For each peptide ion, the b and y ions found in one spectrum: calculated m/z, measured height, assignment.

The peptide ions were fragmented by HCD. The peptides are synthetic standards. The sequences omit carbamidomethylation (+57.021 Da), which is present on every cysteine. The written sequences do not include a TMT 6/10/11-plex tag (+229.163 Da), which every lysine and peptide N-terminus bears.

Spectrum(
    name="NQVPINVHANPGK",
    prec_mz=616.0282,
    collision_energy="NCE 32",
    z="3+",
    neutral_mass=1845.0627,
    mass_to_charge=[265.68,344.21,376.28,426.75,433.30,472.27,476.28,530.35,566.33,571.34,601.85,638.37,644.39,658.87,668.39,687.91,715.43,781.48,852.49,895.52,951.56,994.59,1065.60,1131.65,1275.74],
    intensity=[0.040,0.030,0.150,0.230,0.310,0.110,0.040,1.000,0.520,0.630,0.400,0.100,0.640,0.380,0.030,0.010,0.560,0.140,0.190,0.440,0.030,0.600,0.020,0.020,0.030],
    annotation=["y3²⁺","b1","y1","y6²⁺","y2","b2","y7²⁺","y3","b8²⁺","b3","b9²⁺","y10²⁺","y4","b10²⁺","b4","y11²⁺","y5","b5","y6","b6","y7","b7","y8","b8","y10"]
)

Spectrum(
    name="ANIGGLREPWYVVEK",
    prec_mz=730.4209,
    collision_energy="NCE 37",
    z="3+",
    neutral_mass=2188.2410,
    mass_to_charge=[253.16,301.21,302.70,376.28,415.25,456.28,505.32,520.81,528.33,569.33,575.33,585.36,604.39,642.38,662.37,703.46,717.90,743.90,755.46,793.44,802.95,831.46,842.97,866.52,888.01,907.49,911.56,945.03,1040.60,1052.60,1149.65,1278.69,1323.74,1486.80,1585.87,1684.94,1813.98],
    intensity=[0.050,0.460,0.010,0.870,0.470,0.690,0.830,0.500,0.280,0.080,0.040,0.190,1.000,0.340,0.240,0.720,0.040,0.470,0.270,0.440,0.050,0.280,0.240,0.460,0.130,0.250,0.030,0.270,0.050,0.090,0.370,0.090,0.020,0.050,0.040,0.030,0.020],
    annotation=["y2²⁺","b1","y3²⁺","y1","b2","b7²⁺","y2","b8²⁺","b3","b9²⁺","y7²⁺","b4","y3","b5","b10²⁺","y4","y9²⁺","b11²⁺","b6","b12²⁺","y11²⁺","y12²⁺","b13²⁺","y5","y13²⁺","b14²⁺","b7","y14²⁺","b8","y6","y7","y8","b10","b11","b12","b13","b14"]
)

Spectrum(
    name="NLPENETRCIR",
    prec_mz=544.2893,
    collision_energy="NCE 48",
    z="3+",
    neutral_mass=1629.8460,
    mass_to_charge=[175.12,288.20,302.67,344.21,353.19,417.72,448.23,457.30,474.74,539.26,554.35,587.79,592.32,644.33,683.39,797.44],
    intensity=[0.390,0.080,0.020,1.000,0.160,0.010,0.170,0.780,0.070,0.010,0.020,0.070,0.020,0.030,0.080,0.030],
    annotation=["y1","y2","y4²⁺","b1","y5²⁺","y6²⁺","y3","b2","y7²⁺","y8²⁺","b3","y9²⁺","b8²⁺","y10²⁺","b4","b5"]
)

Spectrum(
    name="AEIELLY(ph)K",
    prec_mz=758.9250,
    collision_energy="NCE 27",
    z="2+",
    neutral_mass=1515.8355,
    mass_to_charge=[301.21,376.28,430.25,543.33,619.31,672.38,732.39,785.46,845.47,898.54,974.52,1087.60,1141.57,1216.64],
    intensity=[0.550,0.650,0.980,0.790,0.430,1.000,0.620,0.510,0.720,0.370,0.360,0.380,0.120,0.180],
    annotation=["b1","y1","b2","b3","y2","b4","y3","b5","y4","b6","y5","y6","b7","y7"]
)

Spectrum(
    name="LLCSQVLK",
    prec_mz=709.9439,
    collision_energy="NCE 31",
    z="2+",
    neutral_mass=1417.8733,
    mass_to_charge=[343.25,376.28,456.34,489.36,588.43,616.37,703.40,716.49,803.52,831.46,930.53,963.55,1043.61,1076.63],
    intensity=[1.000,0.850,0.670,0.670,0.320,0.360,0.210,0.200,0.480,0.510,0.600,0.750,0.430,0.770],
    annotation=["b1","y1","b2","y2","y3","b3","b4","y4","y5","b5","b6","y6","b7","y7"]
)

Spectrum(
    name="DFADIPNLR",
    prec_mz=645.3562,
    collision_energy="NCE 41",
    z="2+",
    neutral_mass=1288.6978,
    mass_to_charge=[175.12,288.20,345.20,402.25,492.27,499.30,563.30,612.38,678.33,727.41,791.41,798.45,945.52,1002.51],
    intensity=[0.330,0.060,0.290,0.020,0.130,0.210,0.110,0.710,1.000,0.030,0.170,0.020,0.110,0.020],
    annotation=["y1","y2","b1","y3","b2","y4","b3","y5","b4","y6","b5","y7","y8","b7"]
)

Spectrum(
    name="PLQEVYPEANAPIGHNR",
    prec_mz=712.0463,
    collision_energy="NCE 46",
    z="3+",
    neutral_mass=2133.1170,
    mass_to_charge=[175.12,289.16,327.22,426.22,440.31,483.24,568.37,596.33,693.38,697.41,764.42,796.48,878.46,949.50,959.54,1078.54],
    intensity=[0.240,0.090,0.070,0.040,0.790,0.150,0.990,0.070,0.150,1.000,0.040,0.180,0.020,0.040,0.030,0.010],
    annotation=["y1","y2","b1","y3","b2","y4","b3","y5","y6","b4","y7","b5","y8","y9","b6","y10"]
)

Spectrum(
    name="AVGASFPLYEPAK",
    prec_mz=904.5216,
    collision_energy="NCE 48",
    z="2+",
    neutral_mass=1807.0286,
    mass_to_charge=[301.21,376.28,400.28,447.31,457.30,528.33,544.37,615.37,673.41,762.43,836.47,859.49,972.57,1046.61],
    intensity=[1.000,0.400,0.370,0.100,0.500,0.410,0.370,0.380,0.030,0.130,0.010,0.010,0.020,0.010],
    annotation=["b1","y1","b2","y2","b3","b4","y3","b5","y4","b6","y5","b7","b8","y7"]
)

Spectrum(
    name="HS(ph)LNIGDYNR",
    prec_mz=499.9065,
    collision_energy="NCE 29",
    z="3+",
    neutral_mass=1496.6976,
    mass_to_charge=[175.12,184.12,267.62,289.16,324.16,367.23,369.18,381.18,437.72,452.23,523.75,534.23,567.25,624.27,737.36,761.35,851.40],
    intensity=[0.030,0.010,0.040,0.030,0.050,0.070,0.030,0.450,0.050,0.250,0.010,0.020,0.170,1.000,0.180,0.130,0.080],
    annotation=["y1","b1²⁺","b2²⁺","y2","b3²⁺","b1","y6²⁺","b4²⁺","b5²⁺","y3","b7²⁺","b2","y4","y5","y6","b4","y7"]
)

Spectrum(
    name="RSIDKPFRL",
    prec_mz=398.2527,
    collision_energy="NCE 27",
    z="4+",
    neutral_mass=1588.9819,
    mass_to_charge=[132.10,193.64,237.16,266.67,293.70,351.21,353.56,385.91,434.94,435.27,445.29,502.81,532.32,559.35,602.87],
    intensity=[0.050,0.140,0.100,0.140,0.040,1.000,0.430,0.050,0.340,0.270,0.940,0.430,0.380,0.120,0.140],
    annotation=["y1","b1²⁺","b2²⁺","y4²⁺","b3²⁺","b4²⁺","b5³⁺","b6³⁺","b7³⁺","y3","y5²⁺","y6²⁺","y4","y7²⁺","y8²⁺"]
)

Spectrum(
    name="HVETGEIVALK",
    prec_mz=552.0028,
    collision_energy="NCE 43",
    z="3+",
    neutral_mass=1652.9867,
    mass_to_charge=[184.12,233.65,245.18,298.17,348.70,367.23,376.28,377.21,441.73,466.30,489.36,498.27,560.40,595.34,659.47,696.39,753.41,772.55,882.45,995.54,1094.60],
    intensity=[0.030,0.040,0.010,0.220,0.150,0.950,1.000,0.370,0.790,0.410,0.750,0.070,0.970,0.350,0.390,0.100,0.180,0.040,0.590,0.050,0.010],
    annotation=["b1²⁺","b2²⁺","y2²⁺","b3²⁺","b4²⁺","b1","y1","b5²⁺","b6²⁺","b2","y2","b7²⁺","y3","b3","y4","b4","b5","y5","b6","b7","b8"]
)

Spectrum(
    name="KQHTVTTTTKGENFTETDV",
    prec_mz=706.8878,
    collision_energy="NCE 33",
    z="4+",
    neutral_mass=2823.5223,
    mass_to_charge=[118.09,233.11,334.16,426.78,477.30,526.83,577.36,587.43,605.37,624.38,627.88,667.40,705.41,754.43,788.12,831.13,864.81,903.16],
    intensity=[0.110,0.210,0.100,0.100,0.090,0.170,0.060,0.040,0.330,0.080,0.030,0.550,1.000,0.530,0.380,0.470,0.140,0.280],
    annotation=["y1","y2","y3","b3²⁺","b4²⁺","b5²⁺","b6²⁺","b1","b10³⁺","b11³⁺","b7²⁺","b12³⁺","b13³⁺","b14³⁺","b15³⁺","b16³⁺","b17³⁺","b18³⁺"]
)

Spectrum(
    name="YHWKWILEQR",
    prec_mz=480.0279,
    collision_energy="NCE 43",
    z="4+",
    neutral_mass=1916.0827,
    mass_to_charge=[175.12,265.65,303.18,358.55,358.69,393.23,420.57,432.22,458.27,530.29,537.32,545.30,601.37,630.36,658.39,694.41,716.37,844.47],
    intensity=[0.360,0.170,0.600,0.320,0.140,0.900,0.050,0.220,0.020,1.000,0.500,0.580,0.140,0.030,0.230,0.060,0.050,0.160],
    annotation=["y1","b2²⁺","y2","b4³⁺","b3²⁺","b1","b5³⁺","y3","b6³⁺","b2","b4²⁺","y4","y7²⁺","b5²⁺","y5","y8²⁺","b3","y6"]
)

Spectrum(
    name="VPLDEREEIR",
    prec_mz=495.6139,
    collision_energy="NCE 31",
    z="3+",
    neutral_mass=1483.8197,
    mass_to_charge=[175.12,288.20,329.24,351.70,416.22,470.28,534.80,539.38,546.29,578.80,599.32,654.40,655.86,783.45],
    intensity=[0.080,0.180,0.190,0.070,1.000,0.010,0.010,0.020,0.030,0.050,0.140,0.410,0.030,0.010],
    annotation=["y1","y2","b1","y5²⁺","y6²⁺","b6²⁺","b7²⁺","b3","y4","y9²⁺","b8²⁺","b4","b9²⁺","b5"]
)